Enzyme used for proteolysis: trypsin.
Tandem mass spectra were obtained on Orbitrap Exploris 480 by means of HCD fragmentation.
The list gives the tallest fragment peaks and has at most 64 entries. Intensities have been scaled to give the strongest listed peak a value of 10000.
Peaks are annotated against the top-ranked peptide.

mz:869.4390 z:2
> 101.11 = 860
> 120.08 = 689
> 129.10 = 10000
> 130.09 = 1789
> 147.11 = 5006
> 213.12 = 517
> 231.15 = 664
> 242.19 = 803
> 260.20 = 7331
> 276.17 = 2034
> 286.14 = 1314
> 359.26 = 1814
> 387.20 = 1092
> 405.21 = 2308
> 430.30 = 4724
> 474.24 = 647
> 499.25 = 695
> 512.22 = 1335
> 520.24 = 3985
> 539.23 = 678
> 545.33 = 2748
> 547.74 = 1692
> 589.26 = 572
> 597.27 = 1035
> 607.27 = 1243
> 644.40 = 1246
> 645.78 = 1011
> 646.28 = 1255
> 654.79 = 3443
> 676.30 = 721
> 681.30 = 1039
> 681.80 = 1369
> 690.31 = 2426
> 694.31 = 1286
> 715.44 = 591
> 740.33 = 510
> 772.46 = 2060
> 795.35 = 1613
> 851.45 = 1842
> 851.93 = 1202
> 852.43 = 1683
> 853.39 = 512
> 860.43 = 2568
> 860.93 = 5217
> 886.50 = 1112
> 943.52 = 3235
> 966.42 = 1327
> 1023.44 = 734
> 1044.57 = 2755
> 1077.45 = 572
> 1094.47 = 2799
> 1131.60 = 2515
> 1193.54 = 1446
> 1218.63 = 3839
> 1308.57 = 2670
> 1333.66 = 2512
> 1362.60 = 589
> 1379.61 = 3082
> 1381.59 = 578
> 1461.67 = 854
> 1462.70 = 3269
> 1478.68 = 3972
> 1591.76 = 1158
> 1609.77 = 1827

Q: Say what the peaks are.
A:
- a1, 101.11
- Imm-F, 120.08
- y1-H2O, 129.10
- y1-NH3, 130.09
- y1, 147.11
- y2-H2O, 242.19
- y2, 260.20
- b2, 276.17
- int AVD, 286.14
- y3, 359.26
- b3-H2O, 387.20
- b3, 405.21
- y4, 430.30
- b10^2+, 512.22
- b4, 520.24
- b11-NH3^2+, 539.23
- y5, 545.33
- b11^2+, 547.74
- b5-H2O, 589.26
- b12^2+, 597.27
- b5, 607.27
- y6, 644.40
- b13-H2O^2+, 645.78
- b13-H2O^2+ isotope, 646.28
- b13^2+, 654.79
- b6-H2O, 676.30
- b14-H2O^2+, 681.30
- b14-NH3^2+, 681.80
- b14^2+, 690.31
- b6, 694.31
- y7, 715.44
- y8, 772.46
- b7, 795.35
- prec-H2O^2+, 860.43
- prec-NH3^2+, 860.93
- y9, 886.50
- y10, 943.52
- b9, 966.42
- b10, 1023.44
- y11, 1044.57
- b11-NH3, 1077.45
- b11, 1094.47
- y12, 1131.60
- b12, 1193.54
- y13, 1218.63
- b13, 1308.57
- y14, 1333.66
- b14, 1379.61
- y15, 1462.70
- b15, 1478.68
- b16, 1591.76
- y16, 1609.77

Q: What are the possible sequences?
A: KFEDSSTGNGAVDAVIK
Reliability: 99%

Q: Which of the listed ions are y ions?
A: y1, y2, y3, y4, y5, y6, y7, y8, y9, y10, y11, y12, y13, y14, y15 and y16.

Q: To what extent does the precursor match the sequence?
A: m/z calculated: 869.4363. Resulting error: +3.1 ppm.